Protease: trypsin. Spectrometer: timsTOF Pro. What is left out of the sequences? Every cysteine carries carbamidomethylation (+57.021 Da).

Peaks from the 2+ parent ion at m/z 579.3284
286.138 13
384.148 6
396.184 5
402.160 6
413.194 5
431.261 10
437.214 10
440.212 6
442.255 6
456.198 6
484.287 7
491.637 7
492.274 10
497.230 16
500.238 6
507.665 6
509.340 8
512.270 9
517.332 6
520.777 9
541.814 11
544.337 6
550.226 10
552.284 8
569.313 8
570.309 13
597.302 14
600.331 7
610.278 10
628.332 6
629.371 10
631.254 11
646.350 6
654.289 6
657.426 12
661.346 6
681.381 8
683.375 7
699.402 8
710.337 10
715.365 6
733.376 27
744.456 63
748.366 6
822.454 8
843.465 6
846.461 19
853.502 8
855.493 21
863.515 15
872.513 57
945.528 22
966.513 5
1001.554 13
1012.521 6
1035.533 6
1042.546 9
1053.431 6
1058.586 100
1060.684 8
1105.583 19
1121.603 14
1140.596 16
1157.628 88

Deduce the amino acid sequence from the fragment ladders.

For precursor m/z 579.3284 and charge 2+: neutral mass 1156.642 Da.

The y ions, taken from the C-terminus, build up from water plus a proton (19.018):
y? 431.261: +412.243 = a stretch of undetermined residues
y? 544.337: +113.076 = L/I
y? 657.426: +113.089 = L/I
y? 744.456: +87.030 = S
y? 872.513: +128.057 = Q
y? 1001.554: +129.041 = E
y? 1058.586: +57.032 = G
Last y -> MH+ (whole peptide): 99.06 = V

Reading, N- to C-terminus: VGEQSLL[gap 412.243] (unresolved stretches are given as masses). I and L are not distinguished.

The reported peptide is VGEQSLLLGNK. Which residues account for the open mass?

The gap of 412.243 is LGNK, calculated 412.243.
Total: 1156.645 Da calculated, 1156.642 Da from the precursor.

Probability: 99%
Peak identities: 286.138: b3, 396.184: b4-H2O, 402.160: int(GEQS), 431.261: y4, 492.274: y9-H2O++, 544.337: y5, 657.426: y6, 744.456: y7, 855.493: y8-NH3, 872.513: y8, 1001.554: y9, 1058.586: y10